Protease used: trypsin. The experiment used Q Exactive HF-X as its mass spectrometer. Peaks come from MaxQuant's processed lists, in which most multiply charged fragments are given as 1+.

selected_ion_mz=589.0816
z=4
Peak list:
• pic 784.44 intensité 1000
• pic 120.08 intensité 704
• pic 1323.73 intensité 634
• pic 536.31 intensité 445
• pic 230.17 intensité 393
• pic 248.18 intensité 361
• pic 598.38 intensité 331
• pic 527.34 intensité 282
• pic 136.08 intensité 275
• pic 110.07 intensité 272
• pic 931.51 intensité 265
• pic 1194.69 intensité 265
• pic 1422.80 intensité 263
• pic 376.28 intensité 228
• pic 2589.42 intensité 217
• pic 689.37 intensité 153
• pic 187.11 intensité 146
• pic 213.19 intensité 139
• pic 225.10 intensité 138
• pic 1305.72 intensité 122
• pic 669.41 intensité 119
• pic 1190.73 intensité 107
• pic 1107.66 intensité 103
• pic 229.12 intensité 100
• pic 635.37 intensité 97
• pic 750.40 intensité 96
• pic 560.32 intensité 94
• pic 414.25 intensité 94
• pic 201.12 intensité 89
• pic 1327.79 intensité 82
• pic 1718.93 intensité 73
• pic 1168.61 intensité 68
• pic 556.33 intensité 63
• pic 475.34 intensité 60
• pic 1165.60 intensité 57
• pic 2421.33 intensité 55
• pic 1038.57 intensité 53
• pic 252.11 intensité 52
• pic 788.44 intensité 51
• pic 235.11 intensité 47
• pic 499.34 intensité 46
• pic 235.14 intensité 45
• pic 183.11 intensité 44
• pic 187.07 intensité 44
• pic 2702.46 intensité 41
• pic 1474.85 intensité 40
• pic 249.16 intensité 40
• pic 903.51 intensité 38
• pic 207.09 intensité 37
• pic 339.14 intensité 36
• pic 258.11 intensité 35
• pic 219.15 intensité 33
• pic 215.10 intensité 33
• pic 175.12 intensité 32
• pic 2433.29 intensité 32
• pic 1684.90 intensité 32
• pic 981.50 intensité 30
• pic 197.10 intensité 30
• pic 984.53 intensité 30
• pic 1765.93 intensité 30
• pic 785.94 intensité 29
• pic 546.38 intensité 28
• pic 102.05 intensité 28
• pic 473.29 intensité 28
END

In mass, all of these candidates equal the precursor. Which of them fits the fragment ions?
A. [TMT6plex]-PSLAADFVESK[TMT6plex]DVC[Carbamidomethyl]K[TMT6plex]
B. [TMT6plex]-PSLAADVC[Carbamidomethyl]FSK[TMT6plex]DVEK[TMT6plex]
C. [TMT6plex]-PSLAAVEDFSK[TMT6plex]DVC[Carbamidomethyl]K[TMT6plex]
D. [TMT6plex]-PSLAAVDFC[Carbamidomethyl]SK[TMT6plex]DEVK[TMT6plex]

A ([TMT6plex]-PSLAADFVESK[TMT6plex]DVC[Carbamidomethyl]K[TMT6plex]). Counting the matched b and y ions gives 16 for A, 7 for B, 12 for C and 8 for D.

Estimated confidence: 99%
What each peak is: 784.44 is b6 | 120.08 is imm F | 1323.73 is y7 | 536.31 is y2 | 230.17 is tag ion | 598.38 is b4 | 527.34 is b3 | 931.51 is b7 | 1194.69 is y6 | 1422.80 is y8 | 376.28 is y1 | 689.37 is ESK[TMT6plex]D internal | 187.11 is DV-CO internal | 1305.72 is y7-H2O | 669.41 is b5 | 1107.66 is y5 | 229.12 is VE internal | 635.37 is y3 | 750.40 is y4 | 560.32 is SK[TMT6plex]D internal | 414.25 is b2 | 201.12 is SL internal | 1718.93 is b12 | 499.34 is a3 | 183.11 is SL-H2O internal | 187.07 is AD internal | 903.51 is a7 | 258.11 is AAD internal | 215.10 is DV internal | 1684.90 is y10 | 102.05 is imm E | 473.29 is K[TMT6plex]D internal